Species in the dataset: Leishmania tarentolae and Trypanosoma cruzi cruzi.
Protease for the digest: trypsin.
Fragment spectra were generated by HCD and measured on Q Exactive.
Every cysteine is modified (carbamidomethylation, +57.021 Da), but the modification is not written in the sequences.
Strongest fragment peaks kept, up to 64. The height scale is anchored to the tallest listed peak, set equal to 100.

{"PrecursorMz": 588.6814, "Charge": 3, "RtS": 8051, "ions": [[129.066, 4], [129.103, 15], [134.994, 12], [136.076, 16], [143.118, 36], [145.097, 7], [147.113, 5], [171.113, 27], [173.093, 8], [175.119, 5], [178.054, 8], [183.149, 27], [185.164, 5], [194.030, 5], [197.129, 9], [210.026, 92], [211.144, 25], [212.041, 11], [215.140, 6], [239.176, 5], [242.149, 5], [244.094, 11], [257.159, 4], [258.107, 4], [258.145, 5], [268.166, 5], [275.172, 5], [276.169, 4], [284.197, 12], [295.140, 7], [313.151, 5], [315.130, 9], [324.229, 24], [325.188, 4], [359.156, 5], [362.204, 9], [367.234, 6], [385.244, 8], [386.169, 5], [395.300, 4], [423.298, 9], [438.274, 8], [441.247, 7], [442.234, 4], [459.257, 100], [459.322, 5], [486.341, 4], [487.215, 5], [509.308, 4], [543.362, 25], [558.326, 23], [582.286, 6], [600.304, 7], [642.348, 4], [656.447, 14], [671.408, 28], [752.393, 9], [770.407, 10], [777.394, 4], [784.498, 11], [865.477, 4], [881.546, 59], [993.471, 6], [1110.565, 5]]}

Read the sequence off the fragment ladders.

Precursor record: m/z 588.6814 | charge 3+ | neutral mass 1763.022 Da.

y ions read from the C-terminal end; the starting point is water plus a proton (19.018):
y1 147.113: +128.095 = K
y2 275.172: +128.059 = Q
y3 362.204: +87.032 = S
y4 459.257: +97.053 = P
y5 558.326: +99.069 = V
y6 671.408: +113.082 = L/I
y7 784.498: +113.090 = L/I
y8 881.546: +97.048 = P
Whole peptide (MH+) minus the last y ion: 882.48 = an unread stretch

From a start of one proton (1.007), the b ions read from the N-terminal end:
b2 171.113: +170.106 = a mass that would fit A + V, or G + L/I
b3 284.197: +113.084 = L/I
b4 385.244: +101.047 = T
b(n) 642.348: +257.104 = a mass that would fit A + W, or E + Q
b(n) 770.407: +128.059 = Q

Given the precursor mass, the b ion at 770.407 and the y ion at 881.546 break bonds that are 113.08 apart: L/I

From these steps alone: [170.106]LT[257.104]QLPLLVPSQK. L is written for L/I.

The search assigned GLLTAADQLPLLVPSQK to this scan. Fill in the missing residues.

GL accounts for the 170.106 gap (calc. 170.106).
AAD accounts for the 257.104 gap (calc. 257.101).
Peptide mass: 1763.019 Da (calculated).

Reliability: firm
Annotated peaks: 129.10 [y1-H2O], 143.12 [a2], 147.11 [y1], 171.11 [b2], 173.09 [y3-NH3++], 183.15 [internal-LP-CO], 197.13 [internal-VP], 211.14 [internal-LP], 215.14 [internal-LT], 242.15 [internal-QL], 244.09 [internal-DQ], 257.16 [y2-H2O], 258.11 [internal-AAD], 258.15 [y2-NH3], 275.17 [y2], 284.20 [b3], 295.14 [internal-PSQ-H2O], 313.15 [internal-PSQ], 315.13 [internal-ADQ], 324.23 [internal-LPL], 359.16 [internal-TAAD], 362.20 [y3], 367.23 [b4-H2O], 385.24 [b4], 386.17 [internal-AADQ], 423.30 [internal-PLLV], 438.27 [b5-H2O], 441.25 [y4-H2O], 442.23 [y4-NH3], 459.26 [y4], 509.31 [b6-H2O], 558.33 [y5], 642.35 [b7], 671.41 [y6], 752.39 [b8-H2O], 770.41 [b8], 784.50 [y7], 865.48 [b9-H2O], 881.55 [y8]